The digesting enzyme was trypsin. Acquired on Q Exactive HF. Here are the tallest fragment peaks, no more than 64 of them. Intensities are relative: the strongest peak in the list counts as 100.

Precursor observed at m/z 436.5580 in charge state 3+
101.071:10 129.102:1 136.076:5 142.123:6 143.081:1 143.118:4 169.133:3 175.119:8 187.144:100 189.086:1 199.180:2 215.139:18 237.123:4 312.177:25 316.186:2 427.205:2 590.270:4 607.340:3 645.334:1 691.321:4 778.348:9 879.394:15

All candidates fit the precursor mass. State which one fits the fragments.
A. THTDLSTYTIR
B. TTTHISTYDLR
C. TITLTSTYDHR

C
Matched b and y fragment ions: 1 for A, 1 for B and 9 for C.

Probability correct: 99%
Fragment matches: a_2+ at 187.14 | y_2+ at 312.18 | b_2+ at 215.14 | y_7+ at 879.39 | y_6+ at 778.35 | y_1+ at 175.12 | imm Y at 136.08 | y_5+ at 691.32 | y_4+ at 590.27 | b_3+ at 316.19 | y_3+ at 427.21 | int. TS at 189.09